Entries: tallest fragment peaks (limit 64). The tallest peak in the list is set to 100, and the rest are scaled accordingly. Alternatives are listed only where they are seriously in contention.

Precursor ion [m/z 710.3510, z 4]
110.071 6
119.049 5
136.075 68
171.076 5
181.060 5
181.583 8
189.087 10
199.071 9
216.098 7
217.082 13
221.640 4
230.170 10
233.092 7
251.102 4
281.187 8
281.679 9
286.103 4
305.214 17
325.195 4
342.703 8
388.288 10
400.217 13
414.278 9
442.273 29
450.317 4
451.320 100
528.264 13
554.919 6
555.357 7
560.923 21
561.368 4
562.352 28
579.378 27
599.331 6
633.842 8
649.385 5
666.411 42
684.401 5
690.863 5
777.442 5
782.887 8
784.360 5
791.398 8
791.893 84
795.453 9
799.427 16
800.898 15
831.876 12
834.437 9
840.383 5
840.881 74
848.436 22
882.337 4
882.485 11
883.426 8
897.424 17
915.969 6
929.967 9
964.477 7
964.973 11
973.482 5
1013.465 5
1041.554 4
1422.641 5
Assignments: 451.320 is y1 +K[+304.2071], 579.378 is y2 +Q, 666.411 is y3 +S, 795.453 is y4 +E, 882.485 is y5 +S, 442.273 is b1 +[+304.2071]-H, 221.640 is b1++, 555.357 is b2 +L, 684.401 is b3 +E, 342.703 is b3++, 799.427 is b4 +D, 400.217 is b4++, 1041.554 is b6 +LE, 599.331 is b7++ +R, 840.881 is b11++, 560.923 is b11+++, 897.424 is b12++ +I, 561.368 is y2-H2O, 562.352 is y2-NH3, 281.679 is y2-NH3++, 649.385 is y3-NH3, 325.195 is y3-NH3++, 777.442 is y4-H2O, 633.842 is b8-H3PO4++, 690.863 is b9-H3PO4++, 791.893 is b11-H3PO4++, 831.876 is b11-H2O++, 848.436 is b12-H3PO4++, 929.967 is b13-H3PO4++, 973.482 is b14-H3PO4++, 1013.465 is b14-H2O++, 414.278 is a1, 189.087 is internal SE-CO, 199.071 is internal SE-H2O, 216.098 is internal SQ, 217.082 is internal SE, 233.092 is internal YS-H2O, 251.102 is internal YS, 110.071 is imm(H), 136.075 is imm(Y), 305.214 is tag ion
First choice: [+304.2071]-HLEDLERS[+79.9663]NSDIYSESQK[+304.2071]
Assignment confidence: 0.98
Elemental formula: C105[13C]14H191N28[15N]4O45P
Monoisotopic mass: 2837.3730 Da

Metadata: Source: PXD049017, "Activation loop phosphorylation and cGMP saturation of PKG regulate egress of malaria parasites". Sample organism: Plasmodium falciparum 3D7. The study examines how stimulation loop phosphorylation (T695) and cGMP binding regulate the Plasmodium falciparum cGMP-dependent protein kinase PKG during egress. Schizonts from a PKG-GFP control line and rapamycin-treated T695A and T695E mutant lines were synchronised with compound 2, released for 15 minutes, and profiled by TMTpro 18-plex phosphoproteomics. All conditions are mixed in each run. Protease: trypsin. Fragmentation by HCD; spectra measured on Orbitrap Eclipse.